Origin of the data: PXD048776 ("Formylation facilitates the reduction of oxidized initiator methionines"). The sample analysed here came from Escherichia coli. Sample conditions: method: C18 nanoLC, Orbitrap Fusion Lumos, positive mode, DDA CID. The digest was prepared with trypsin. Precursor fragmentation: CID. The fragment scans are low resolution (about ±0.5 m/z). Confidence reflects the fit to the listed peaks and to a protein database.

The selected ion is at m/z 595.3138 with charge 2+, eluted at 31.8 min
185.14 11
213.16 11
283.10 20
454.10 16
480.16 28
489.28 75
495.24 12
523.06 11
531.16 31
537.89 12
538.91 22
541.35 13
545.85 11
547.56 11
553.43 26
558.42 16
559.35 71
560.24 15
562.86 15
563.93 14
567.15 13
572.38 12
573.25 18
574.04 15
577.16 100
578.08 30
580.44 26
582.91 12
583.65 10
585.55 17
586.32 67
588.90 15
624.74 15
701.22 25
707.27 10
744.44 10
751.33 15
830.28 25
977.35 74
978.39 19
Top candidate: VIFETQSTHK
Conf.: 0.90
Molecular formula: C53H84N14O17; Backbone bonds with an ion: 4 of 9; Protein match: Constitutive lysine decarboxylase (ldcC, P52095); Observed mass: 1188.613 Da
Marked peaks: a2 at 185.14, b2 at 213.16, y4-H2O at 454.10, b4 or y8++ at 489.28, y9++ at 545.85, parent-H2O++ at 586.32, y6 at 701.22, y7 at 830.28, y8 at 977.35, y8 isotope at 978.39